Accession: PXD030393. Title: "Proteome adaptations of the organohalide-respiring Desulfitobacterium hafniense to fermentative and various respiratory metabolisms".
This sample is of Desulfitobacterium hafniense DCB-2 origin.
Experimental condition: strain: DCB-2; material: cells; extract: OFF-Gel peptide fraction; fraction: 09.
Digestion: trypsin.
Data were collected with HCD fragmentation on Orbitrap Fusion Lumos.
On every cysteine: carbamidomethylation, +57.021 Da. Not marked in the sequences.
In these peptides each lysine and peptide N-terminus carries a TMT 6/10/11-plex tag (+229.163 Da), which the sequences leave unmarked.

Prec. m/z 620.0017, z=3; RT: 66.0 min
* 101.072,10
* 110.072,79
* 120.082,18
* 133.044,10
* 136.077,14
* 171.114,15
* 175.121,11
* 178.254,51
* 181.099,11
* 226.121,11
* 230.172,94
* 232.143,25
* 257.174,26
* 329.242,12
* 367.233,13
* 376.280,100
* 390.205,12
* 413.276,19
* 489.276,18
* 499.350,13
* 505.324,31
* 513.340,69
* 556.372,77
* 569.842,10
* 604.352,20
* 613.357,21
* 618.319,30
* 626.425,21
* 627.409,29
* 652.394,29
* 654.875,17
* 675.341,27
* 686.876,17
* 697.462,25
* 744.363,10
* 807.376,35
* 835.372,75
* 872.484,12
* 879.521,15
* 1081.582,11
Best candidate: CVEGCPTQALHK
Certainty: confident
Calculated mass: 1856.9643 Da
Intensity explained: 55%
Organism: Desulfitobacterium hafniense
Order not fixed by the main ion series: P6-Q8
Labelled peaks: 101.072 (immonium Q), 110.072 (immonium H), 133.044 (immonium C(cam)), 230.172 (whole tag), 257.174 (y2^2), 376.280 (y1), 390.205 (b1), 489.276 (b2), 513.340 (y2), 618.319 (b3), 626.425 (y3), 675.341 (b4), 697.462 (y4), 807.376 (a5), 835.372 (b5)